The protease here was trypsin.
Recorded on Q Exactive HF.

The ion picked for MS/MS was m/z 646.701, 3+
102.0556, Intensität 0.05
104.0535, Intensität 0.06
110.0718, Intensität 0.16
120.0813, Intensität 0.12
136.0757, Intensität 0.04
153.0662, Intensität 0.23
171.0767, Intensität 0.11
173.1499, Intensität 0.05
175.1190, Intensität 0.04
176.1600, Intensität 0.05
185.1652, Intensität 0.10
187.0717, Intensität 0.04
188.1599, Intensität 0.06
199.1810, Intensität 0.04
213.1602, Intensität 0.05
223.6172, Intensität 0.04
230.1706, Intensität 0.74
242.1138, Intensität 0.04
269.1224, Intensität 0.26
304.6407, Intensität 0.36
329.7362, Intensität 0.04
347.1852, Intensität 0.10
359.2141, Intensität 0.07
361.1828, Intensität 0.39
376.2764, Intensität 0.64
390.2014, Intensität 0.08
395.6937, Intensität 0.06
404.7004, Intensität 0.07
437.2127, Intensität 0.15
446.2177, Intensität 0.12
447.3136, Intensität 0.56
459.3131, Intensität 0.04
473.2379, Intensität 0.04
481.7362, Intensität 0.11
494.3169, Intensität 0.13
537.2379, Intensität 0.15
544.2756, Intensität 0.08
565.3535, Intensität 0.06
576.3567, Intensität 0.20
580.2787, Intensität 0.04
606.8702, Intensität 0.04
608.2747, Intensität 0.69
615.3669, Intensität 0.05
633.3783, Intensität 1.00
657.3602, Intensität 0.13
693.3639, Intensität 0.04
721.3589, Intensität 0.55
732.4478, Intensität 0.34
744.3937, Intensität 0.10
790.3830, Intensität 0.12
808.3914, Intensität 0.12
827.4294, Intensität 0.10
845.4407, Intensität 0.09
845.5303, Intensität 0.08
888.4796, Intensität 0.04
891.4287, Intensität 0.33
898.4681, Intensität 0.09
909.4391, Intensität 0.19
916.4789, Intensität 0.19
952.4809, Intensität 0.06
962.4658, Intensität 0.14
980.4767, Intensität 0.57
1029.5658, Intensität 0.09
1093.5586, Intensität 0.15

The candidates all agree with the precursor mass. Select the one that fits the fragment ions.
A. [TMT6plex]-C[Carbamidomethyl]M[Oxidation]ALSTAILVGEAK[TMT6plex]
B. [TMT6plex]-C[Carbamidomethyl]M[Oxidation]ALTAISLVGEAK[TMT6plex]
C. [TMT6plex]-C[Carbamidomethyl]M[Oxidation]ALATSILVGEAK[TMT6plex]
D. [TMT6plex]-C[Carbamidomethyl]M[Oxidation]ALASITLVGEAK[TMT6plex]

Option A.

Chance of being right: 99%
Matched peaks:
102.0556,imm E
104.0535,imm M
185.1652,internal LV-CO
187.0717,internal GE
213.1602,internal LV
230.1706,tag ion
376.2764,y1
390.2014,b1
447.3136,y2
473.2379,b2-CH4SO
537.2379,b2
544.2756,b3-CH4SO
576.3567,y3
580.2787,a3
608.2747,b3
615.3669,y4-H2O
633.3783,y4
657.3602,b4-CH4SO
693.3639,a4
721.3589,b4
732.4478,y5
744.3937,b5-CH4SO
790.3830,b5-H2O
808.3914,b5
845.4407,b6-CH4SO
845.5303,y6
891.4287,b6-H2O
909.4391,b6
916.4789,b7-CH4SO
952.4809,a7
962.4658,b7-H2O
980.4767,b7
1029.5658,b8-CH4SO
1093.5586,b8